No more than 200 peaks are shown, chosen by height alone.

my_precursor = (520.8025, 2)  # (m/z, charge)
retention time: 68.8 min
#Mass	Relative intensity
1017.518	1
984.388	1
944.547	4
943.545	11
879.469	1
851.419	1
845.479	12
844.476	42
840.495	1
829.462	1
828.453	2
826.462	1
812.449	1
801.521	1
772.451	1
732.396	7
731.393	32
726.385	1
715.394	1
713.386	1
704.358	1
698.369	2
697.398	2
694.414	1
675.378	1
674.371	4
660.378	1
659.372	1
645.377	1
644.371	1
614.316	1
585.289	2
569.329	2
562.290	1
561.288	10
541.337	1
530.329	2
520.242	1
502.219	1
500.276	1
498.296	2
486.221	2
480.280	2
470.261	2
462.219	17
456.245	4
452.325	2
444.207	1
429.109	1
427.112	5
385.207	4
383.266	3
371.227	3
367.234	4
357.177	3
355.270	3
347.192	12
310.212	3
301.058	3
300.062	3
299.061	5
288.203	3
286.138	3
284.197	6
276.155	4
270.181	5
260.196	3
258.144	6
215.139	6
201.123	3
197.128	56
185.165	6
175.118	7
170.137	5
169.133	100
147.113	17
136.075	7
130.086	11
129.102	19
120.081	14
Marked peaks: [(129.102, "y1-18"), (130.086, "y1-17"), (147.113, "y1"), (169.133, "a2"), (170.137, "a2 M+1"), (197.128, "b2"), (258.144, "y2-18"), (270.181, "int(VIG)"), (276.155, "y2"), (284.197, "int(IGL)"), (286.138, "int(VDA)"), (310.212, "b3"), (347.192, "y3"), (367.234, "b4"), (383.266, "int(VIGL)"), (385.207, "int(GLVD)"), (444.207, "y4-18"), (462.219, "y4"), (561.288, "y5"), (562.290, "y5 M+1"), (674.371, "y6"), (675.378, "y6 M+1"), (694.414, "b7"), (713.386, "y7-18"), (731.393, "y7"), (732.396, "y7 M+1"), (826.462, "y8-18"), (844.476, "y8"), (845.479, "y8 M+1"), (943.545, "y9"), (944.547, "y9 M+1")]
Sequence: PVIGLVDAEK, probability 0.99
Modified residues: none
Formula: C47H81N11O15
Precursor error: -0.9 ppm
Backbone bonds with an ion: 9 of 9
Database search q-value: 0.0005
Observed mass: 1039.590 Da
Order not shown by the fragments: none

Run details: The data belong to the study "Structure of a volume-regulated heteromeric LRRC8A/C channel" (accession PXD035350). Species listed for the study: Homo sapiens and Mus musculus. Proteolysis: trypsin. Analysis was carried out on Orbitrap Exploris 480.